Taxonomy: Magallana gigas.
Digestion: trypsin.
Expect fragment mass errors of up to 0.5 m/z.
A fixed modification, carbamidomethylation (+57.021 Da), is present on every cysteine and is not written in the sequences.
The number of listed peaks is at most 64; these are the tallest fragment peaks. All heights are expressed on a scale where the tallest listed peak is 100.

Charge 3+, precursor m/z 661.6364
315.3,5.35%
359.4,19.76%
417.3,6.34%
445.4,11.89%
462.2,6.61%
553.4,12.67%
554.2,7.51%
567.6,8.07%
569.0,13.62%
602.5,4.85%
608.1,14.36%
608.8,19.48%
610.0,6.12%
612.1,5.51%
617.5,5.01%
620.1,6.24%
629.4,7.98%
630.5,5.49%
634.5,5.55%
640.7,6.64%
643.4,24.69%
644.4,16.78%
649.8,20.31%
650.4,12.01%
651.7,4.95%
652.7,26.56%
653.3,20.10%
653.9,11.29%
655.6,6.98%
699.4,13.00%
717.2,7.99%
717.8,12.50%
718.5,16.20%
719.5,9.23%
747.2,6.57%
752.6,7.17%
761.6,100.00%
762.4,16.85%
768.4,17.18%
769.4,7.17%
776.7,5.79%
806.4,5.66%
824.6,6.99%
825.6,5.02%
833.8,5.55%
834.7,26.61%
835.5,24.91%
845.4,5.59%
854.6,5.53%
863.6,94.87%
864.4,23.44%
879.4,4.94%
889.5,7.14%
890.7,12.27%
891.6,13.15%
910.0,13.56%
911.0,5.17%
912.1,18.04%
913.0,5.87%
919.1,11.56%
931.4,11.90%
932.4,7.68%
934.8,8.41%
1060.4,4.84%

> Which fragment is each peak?
315.3 → b3
359.4 → y5++
445.4 → y7++ or y3-NH3
553.4 → y9++
653.3 → y11++
699.4 → y5-H2O
717.8 → y12++
747.2 → b7-H2O
761.6 → y13++ or b14++
834.7 → y14++
863.6 → y15++
889.5 → y7
910.0 → b16-H2O++
912.1 → y16++
919.1 → b16++

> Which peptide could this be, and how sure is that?
1. CPGFSESISEGDVRWEK: 0.99

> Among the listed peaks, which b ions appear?
b3 and b16.

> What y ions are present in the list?
y5, y7, y9, y11, y12, y14, y15 and y16.

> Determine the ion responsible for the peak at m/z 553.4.
The ion at m/z 553.4 is y9++, corresponding to the last 9 residues (SEGDVRWEK), charge 2+.